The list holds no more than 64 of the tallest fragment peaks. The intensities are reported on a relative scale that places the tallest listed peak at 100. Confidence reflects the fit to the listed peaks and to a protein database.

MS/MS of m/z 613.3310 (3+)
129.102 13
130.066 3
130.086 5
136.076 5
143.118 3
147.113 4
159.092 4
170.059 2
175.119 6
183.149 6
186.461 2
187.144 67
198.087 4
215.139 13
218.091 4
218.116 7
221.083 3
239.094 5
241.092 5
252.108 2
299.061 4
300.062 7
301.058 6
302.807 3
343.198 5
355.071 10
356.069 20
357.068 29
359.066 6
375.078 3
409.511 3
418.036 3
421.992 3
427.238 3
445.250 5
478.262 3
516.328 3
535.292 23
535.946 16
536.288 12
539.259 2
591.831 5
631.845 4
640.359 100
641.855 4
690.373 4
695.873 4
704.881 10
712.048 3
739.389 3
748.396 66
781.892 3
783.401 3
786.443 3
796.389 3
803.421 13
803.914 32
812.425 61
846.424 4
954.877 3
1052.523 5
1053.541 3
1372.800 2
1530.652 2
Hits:
  TLQSEPLPERLEVNGR: 99%
Modifications: none
Molecular formula: C78H132N24O27
Theoretical neutral mass: 1836.9694 Da
Explained intensity: 58%
Bonds covered: 8 of 15
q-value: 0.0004
Taxon: Mus musculus
Neutral mass: 1836.971 Da
Ions assigned:
175.119 → y1
445.250 → y4
535.292 → y9(2+)
591.831 → y10(2+)
640.359 → y11(2+)
704.881 → y12(2+)
748.396 → y13(2+)
812.425 → y14(2+)
215.139 → b2
343.198 → b3
427.238 → y4-18
631.845 → y11-17(2+)
695.873 → y12-18(2+)
739.389 → y13-18(2+)
803.421 → y14-18(2+)
187.144 → a2

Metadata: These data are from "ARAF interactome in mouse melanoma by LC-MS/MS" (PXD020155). Sample: Mus musculus. Conditions of this sample: strain: NRAS-mutated mouse melanoma cells; material: cultured melanoma cells; medium: HAM F-12 with 10% fetal bovine serum; extract: anti-ARAF immunoprecipitation, on-bead tryptic digest. Proteins were digested with trypsin. Acquisition: HCD on Q Exactive HF-X.